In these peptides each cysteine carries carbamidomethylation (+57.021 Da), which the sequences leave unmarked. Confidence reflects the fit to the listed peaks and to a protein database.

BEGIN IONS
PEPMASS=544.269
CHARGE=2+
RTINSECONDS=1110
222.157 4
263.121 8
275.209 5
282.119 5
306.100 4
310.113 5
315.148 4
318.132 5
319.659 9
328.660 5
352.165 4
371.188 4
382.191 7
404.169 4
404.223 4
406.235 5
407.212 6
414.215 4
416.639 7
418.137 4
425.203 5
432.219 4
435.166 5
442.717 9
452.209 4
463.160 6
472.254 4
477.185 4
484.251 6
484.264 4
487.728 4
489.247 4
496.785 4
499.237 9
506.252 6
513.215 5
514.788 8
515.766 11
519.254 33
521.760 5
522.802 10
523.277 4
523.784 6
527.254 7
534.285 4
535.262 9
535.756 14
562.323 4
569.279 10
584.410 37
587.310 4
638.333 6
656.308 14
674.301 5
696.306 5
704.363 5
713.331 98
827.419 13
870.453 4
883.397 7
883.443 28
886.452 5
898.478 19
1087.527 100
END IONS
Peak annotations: {"519.254": "y4", "713.331": "y6 +GH", "883.443": "y8 +GL", "515.766": "y9²⁺ +F", "432.219": "b5", "569.279": "b6 +H", "656.308": "b7 +S", "328.660": "b7²⁺", "696.306": "y6-NH3", "414.215": "b5-H2O", "319.659": "b7-H2O²⁺", "535.262": "precursor-H2O²⁺", "535.756": "precursor-NH3²⁺", "1087.527": "precursor", "282.119": "internal-GHS"}
Candidate peptides:
1. GFGLGHSQER (confident)
PTMs: none
Calculated mass: 1086.5207 Da
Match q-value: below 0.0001
Protein: ADP-heptose:LPS heptosyltransferase (CCNA_03416, A0A0H3CD77)
Residues: 118-127
Species: Caulobacter vibrioides
Observed mass: 1086.523 Da

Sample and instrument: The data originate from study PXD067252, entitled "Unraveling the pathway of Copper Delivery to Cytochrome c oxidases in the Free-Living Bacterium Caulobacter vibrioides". The biological source of the sample is Caulobacter vibrioides NA1000. Sample conditions: strain: NA1000; material: whole cells. Digestion was done with trypsin. Tandem mass spectra were obtained on timsTOF Pro.